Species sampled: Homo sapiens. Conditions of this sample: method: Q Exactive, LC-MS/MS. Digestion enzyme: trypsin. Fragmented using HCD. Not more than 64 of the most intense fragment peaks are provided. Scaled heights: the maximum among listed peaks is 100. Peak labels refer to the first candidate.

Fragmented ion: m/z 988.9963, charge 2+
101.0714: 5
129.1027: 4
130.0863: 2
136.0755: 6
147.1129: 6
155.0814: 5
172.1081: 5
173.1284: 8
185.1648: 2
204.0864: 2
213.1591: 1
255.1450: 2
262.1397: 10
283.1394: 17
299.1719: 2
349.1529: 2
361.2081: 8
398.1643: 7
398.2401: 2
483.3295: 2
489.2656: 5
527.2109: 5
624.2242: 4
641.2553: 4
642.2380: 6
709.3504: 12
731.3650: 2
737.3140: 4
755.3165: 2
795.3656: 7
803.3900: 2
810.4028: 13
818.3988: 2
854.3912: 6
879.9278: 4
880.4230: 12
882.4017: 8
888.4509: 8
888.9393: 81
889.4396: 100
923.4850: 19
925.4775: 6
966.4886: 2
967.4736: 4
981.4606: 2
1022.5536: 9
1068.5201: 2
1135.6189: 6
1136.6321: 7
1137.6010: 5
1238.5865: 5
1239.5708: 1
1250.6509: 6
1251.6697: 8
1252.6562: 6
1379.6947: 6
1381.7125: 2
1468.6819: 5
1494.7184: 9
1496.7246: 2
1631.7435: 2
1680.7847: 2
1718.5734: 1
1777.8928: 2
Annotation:
147.1129  y_1
262.1397  y_2
361.2081  y_3
489.2656  y_4
709.3504  y_6
810.4028  y_7
923.4850  y_8
1022.5536  y_9
1250.6509  y_11
1379.6947  y_12
1494.7184  y_13
888.9393  y_16^2
129.1027  y_1-H2O
130.0863  y_1-NH3
803.3900  y_14-NH3^2
879.9278  y_16-H2O^2
880.4230  y_16-NH3^2
173.1284  a_2
155.0814  int. PG
185.1648  int. LV-CO
213.1591  int. LV
283.1394  int. PGQ
349.1529  int. GYQ
398.1643  int. PGQN(+0.98)
527.2109  int. PGQN(+0.98)E
642.2380  int. PGQN(+0.98)ED
101.0714  immonium Q
136.0755  immonium Y
889.4396  y_16^2 M+1
Candidate peptides:
1. SLPGQN(+0.98)EDLVLTGYQVDK, probability 95%
Modifications: deamidation on N6
Theoretical neutral mass: 1975.9739 Da
Precursor mass error: +2.1 ppm
Taxon: Homo sapiens